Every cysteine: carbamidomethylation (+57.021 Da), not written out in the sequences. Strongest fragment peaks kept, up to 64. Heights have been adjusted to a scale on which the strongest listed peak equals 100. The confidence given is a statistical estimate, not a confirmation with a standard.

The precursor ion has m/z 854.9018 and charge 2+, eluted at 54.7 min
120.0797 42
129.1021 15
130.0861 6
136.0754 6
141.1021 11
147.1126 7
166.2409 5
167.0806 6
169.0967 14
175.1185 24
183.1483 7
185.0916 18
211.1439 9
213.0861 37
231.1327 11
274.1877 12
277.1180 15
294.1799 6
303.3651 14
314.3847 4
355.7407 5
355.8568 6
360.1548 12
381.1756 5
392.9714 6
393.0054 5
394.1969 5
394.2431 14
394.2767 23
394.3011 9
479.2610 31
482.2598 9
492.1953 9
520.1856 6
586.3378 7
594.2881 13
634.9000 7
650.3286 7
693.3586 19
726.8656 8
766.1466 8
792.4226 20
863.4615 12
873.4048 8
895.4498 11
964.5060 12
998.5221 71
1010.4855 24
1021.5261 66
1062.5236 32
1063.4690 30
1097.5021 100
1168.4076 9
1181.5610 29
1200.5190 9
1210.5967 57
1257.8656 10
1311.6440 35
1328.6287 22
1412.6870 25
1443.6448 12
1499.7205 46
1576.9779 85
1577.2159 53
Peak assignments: imm. F (120.0797), y1-H2O (129.1021), y1-NH3 (130.0861), a2 (141.1021), y1 (147.1126), b2 (169.0967), y2 (294.1799), int(PDF) (360.1548), b4 (381.1756), y4 (479.2610), int(PDFC) (520.1856), y5 (594.2881), y6 (693.3586), y7 (792.4226), y8 (863.4615), y9 (964.5060), y10 (1021.5261), b11-H2O (1097.5021), y11 (1181.5610), y12 (1328.6287), y13 (1443.6448)
Interpretation: PAPDFCGTAVVDGQFK
Conf.: firm, 99%
Chemical formula: C76H113N19O24S; Calculated mass: 1707.7927 Da; Explained intensity: 36%; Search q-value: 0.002; Precursor neutral mass: 1707.789 Da

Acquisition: Sample species: Schistosoma mansoni. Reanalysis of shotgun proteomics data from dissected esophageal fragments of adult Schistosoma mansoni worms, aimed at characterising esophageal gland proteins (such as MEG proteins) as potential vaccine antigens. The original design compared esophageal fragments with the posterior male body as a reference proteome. Sample conditions: material: esophageal fragment of adult worm; time: adult, 45 days after mouse infection. Digest: trypsin. Mass spectrometer used: Q Exactive HF.